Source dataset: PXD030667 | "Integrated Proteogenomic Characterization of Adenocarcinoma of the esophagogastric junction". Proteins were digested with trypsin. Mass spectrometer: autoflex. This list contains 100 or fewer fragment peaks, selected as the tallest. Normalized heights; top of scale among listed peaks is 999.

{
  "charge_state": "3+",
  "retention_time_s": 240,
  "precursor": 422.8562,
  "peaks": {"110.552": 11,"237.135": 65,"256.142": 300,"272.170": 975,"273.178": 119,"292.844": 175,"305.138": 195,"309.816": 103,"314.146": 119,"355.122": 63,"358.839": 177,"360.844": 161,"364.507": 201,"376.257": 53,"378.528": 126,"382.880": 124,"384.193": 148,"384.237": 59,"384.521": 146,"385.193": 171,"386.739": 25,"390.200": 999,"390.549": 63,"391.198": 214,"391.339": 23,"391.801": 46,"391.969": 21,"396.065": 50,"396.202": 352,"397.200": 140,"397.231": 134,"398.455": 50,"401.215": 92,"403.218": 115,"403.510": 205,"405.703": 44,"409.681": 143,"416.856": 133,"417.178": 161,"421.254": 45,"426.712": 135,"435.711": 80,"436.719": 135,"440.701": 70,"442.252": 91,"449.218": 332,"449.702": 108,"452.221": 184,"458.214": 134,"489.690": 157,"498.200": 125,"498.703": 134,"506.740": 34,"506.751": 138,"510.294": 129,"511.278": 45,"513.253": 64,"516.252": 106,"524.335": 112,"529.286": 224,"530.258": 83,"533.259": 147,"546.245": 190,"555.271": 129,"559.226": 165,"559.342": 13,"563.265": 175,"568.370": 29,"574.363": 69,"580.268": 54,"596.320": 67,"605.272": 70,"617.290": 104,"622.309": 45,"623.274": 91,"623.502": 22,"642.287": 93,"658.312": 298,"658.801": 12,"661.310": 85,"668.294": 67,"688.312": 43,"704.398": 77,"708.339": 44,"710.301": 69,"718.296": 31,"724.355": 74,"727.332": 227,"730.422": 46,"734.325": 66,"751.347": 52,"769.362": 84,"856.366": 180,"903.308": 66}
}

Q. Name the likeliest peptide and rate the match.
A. RRES[Phospho]QEEPR (prob. 99%)

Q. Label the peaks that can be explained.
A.
mz,ion
256.142,b4-H3PO4++
272.170,y2
384.193,y3-NH3
390.200,prec-H3PO4+++
401.215,y3
416.856,prec-H2O+++
417.178,prec-NH3+++
442.252,b3
449.218,b7-H3PO4++
489.690,b7-NH3++
498.200,b7++
498.703,b7++ iso1
506.740,y8-H3PO4++
511.278,b4-H3PO4
530.258,y4
658.312,y5
727.332,y6-H3PO4
856.366,y7-H3PO4

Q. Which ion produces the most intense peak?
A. m/z 390.200 is labelled prec-H3PO4+++, which refers to the whole peptide after loss of phosphoric acid.

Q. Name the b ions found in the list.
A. b3 and b7.

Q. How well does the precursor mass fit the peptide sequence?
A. We calculate m/z 422.8577, so the error is -3.6 ppm.